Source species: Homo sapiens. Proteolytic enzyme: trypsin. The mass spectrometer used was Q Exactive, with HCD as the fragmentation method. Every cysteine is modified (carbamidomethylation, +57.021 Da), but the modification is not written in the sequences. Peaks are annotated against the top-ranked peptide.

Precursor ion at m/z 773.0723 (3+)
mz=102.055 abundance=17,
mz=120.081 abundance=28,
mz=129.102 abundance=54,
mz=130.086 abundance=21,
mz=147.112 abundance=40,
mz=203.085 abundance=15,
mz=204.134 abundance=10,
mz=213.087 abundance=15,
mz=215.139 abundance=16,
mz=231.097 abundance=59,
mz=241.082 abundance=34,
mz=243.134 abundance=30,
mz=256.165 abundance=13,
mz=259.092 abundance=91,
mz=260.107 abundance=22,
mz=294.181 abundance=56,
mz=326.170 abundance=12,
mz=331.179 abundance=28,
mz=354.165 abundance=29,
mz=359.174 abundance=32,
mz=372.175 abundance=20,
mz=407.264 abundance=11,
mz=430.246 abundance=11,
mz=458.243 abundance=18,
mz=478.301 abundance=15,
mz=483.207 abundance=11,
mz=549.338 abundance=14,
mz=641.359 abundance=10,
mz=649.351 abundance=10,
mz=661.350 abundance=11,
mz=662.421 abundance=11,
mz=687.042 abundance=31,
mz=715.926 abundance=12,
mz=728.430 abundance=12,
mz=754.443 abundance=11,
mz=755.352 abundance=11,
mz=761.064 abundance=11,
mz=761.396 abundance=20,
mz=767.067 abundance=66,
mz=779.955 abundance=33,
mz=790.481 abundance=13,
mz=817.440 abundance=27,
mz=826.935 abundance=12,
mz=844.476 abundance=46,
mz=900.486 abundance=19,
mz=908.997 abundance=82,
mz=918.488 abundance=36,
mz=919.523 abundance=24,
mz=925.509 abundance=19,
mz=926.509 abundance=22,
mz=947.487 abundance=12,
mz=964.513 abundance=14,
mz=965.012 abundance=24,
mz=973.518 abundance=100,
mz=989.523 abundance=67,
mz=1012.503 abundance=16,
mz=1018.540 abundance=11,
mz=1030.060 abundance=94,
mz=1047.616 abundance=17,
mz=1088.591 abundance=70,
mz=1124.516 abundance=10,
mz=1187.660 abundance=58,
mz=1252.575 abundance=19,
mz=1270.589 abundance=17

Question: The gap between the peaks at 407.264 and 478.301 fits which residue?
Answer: The match is alanine (A): gap 71.037, residue mass 71.037.

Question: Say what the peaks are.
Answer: 147.112 [y1] | 294.181 [y2] | 407.264 [y3] | 204.134 [y3^2+] | 478.301 [y4] | 549.338 [y5] | 662.421 [y6] | 790.481 [y7] | 919.523 [y8] | 1047.616 [y9] | 715.926 [y12^2+] | 779.955 [y13^2+] | 844.476 [y14^2+] | 908.997 [y15^2+] | 973.518 [y16^2+] | 649.351 [y16^3+] | 1030.060 [y17^2+] | 687.042 [y17^3+] | 259.092 [b2] | 372.175 [b3] | 1270.589 [b10] | 129.102 [y1-H2O] | 130.086 [y1-NH3] | 900.486 [y15-NH3^2+] | 964.513 [y16-H2O^2+] | 965.012 [y16-NH3^2+] | 241.082 [b2-H2O] | 354.165 [b3-H2O] | 483.207 [b4-H2O] | 1124.516 [b9-H2O] | 1252.575 [b10-H2O] | 102.055 [a1] | 231.097 [a2] | 767.067 [parent-H2O^3+] | 215.139 [internal EL-CO] | 243.134 [internal EL] | 256.165 [internal LAA] | 120.081 [imm. F]

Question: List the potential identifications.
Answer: EELEEEQRVQKEQLAAIFK
Assignment confidence: 0.99
Close rivals: n/a
Likely co-fragmented peptide: AMGVVVATGVNTEIGK, 2+, precursor 773.42. Ions: 203.085 [b2] | 260.107 [b3] | 359.174 [b4] | 458.243 [b5] | 661.350 [y6] | 817.440 [y8] | 918.488 [y9] | 989.523 [y10] | 1088.591 [y11] | 1187.660 [y12]